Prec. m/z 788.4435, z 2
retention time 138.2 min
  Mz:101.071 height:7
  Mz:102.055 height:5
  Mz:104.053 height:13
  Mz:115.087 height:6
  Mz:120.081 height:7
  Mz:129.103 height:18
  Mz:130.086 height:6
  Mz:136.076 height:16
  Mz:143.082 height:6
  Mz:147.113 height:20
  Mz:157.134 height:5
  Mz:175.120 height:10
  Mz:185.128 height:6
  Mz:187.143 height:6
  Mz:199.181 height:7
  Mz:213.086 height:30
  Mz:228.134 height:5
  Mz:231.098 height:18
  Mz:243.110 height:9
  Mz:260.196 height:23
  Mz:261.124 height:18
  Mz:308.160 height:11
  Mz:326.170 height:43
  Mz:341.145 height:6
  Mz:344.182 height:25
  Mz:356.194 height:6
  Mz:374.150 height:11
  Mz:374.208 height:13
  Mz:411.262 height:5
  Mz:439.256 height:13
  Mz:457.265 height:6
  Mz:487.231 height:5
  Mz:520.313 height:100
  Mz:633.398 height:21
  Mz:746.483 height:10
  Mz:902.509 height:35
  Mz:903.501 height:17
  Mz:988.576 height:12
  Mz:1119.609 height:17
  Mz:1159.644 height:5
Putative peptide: ETIIMNQILPYIK
Probability: 99%
Modified residues: none; Formula: C73H122N16O20S; Theoretical neutral mass: 1574.8742 Da; Precursor error: -1.1 ppm; Species: Homo sapiens; Observed mass: 1574.872 Da; Stretches of unproven order: E1-T2, N6-Q7, P10-Y11
Matched peaks:
101.07  immonium Q
102.06  a1
104.05  immonium M
129.10  y1-H2O
130.09  y1-NH3
136.08  immonium Y
147.11  y1
213.09  b2-H2O
231.10  b2
243.11  int(NQ)
260.20  y2
261.12  int(PY)
326.17  b3-H2O
344.18  b3
356.19  int(NQI)
374.15  int(MNQ)
374.21  int(LPY)
439.26  b4-H2O
457.27  b4
487.23  int(IMNQ)
520.31  y4
633.40  y5
746.48  y6
988.58  y8
1119.61  y9

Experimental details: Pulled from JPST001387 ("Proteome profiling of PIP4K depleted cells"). The sample under study is from Homo sapiens. Recorded for this sample: strain: U2OS; material: cells. The proteins were cleaved with trypsin. The spectra were recorded on Q Exactive.